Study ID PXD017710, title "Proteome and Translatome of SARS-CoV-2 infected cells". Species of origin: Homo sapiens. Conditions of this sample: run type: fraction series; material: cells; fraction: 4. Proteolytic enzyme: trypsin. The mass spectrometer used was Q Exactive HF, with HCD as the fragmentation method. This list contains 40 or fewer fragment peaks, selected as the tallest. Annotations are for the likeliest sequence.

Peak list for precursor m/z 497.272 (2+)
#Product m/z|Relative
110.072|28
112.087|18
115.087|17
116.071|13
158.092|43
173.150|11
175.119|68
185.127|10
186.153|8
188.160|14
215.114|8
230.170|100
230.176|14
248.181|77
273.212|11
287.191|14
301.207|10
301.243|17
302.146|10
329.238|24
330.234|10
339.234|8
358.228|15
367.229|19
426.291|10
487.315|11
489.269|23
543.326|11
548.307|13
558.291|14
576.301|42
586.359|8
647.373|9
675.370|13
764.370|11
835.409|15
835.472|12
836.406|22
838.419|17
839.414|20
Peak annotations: 175.12 = y1 | 287.19 = b1 | 358.23 = b2 | 489.27 = b3 | 576.30 = b4 | 675.37 = b5 | 158.09 = y1-NH3 | 215.11 = y2-NH3 | 302.15 = y3-NH3 | 558.29 = b4-H2O | 330.23 = a2 | 548.31 = a4 | 647.37 = a5 | 112.09 = R-NH3 immonium | 230.17 = tag ion
Plausible peptides:
1. (+229.16)-GAMSVSGR (high, 99%)
Modifications: a TMT 6/10/11-plex tag on the N-terminus | Calculated monoisotopic mass: 992.5276 Da | Explained intensity: 49% | Bond coverage: 6 of 7 | Order not fixed by the main ion series: S6-G7